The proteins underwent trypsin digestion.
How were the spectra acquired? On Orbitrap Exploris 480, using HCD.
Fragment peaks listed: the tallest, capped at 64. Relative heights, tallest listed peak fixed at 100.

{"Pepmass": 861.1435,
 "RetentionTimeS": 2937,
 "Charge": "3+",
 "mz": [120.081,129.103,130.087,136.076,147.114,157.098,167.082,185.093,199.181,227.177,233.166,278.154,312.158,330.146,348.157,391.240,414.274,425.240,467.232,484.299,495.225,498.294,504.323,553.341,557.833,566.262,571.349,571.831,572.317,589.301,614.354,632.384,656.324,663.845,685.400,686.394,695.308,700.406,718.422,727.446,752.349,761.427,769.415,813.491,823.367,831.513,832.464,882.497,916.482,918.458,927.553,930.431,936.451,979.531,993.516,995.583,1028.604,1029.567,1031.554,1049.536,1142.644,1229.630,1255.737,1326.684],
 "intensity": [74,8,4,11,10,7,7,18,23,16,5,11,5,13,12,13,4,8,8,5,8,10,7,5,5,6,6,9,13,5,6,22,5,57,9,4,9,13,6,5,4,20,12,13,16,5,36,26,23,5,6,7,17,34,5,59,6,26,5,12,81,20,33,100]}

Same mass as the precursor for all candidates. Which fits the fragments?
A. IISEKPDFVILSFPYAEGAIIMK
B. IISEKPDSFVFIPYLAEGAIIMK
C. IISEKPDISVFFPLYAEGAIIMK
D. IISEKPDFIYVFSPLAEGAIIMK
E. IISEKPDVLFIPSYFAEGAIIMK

The answer is E. Matching the b and y ions to the spectrum gives 15 for A, 9 for B, 9 for C, 9 for D and 19 for E.

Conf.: 0.99
Fragment matches: 120.08 = immonium F, 129.10 = y1-H2O, 130.09 = y1-NH3, 136.08 = immonium Y, 147.11 = y1, 157.10 = int(PS-CO), 167.08 = int(PS-H2O), 185.09 = int(PS), 199.18 = a2, 227.18 = b2, 278.15 = y2, 312.16 = int(PDV), 330.15 = int(PSY-H2O), 348.16 = int(PSY), 391.24 = y3, 425.24 = b4-H2O, 495.23 = int(PSYF), 498.29 = b9(2+), 504.32 = y4, 553.34 = b5-H2O, 566.26 = int(PSYFA), 571.35 = b5, 571.83 = b10(2+), 632.38 = y6, 663.85 = y12(2+), 685.40 = int(PDVLFI), 695.31 = int(PSYFAE), 761.43 = y7, 832.46 = y8, 882.50 = b8, 979.53 = y9, 995.58 = b9, 1142.64 = b10, 1229.63 = y11, 1255.74 = b11, 1326.68 = y12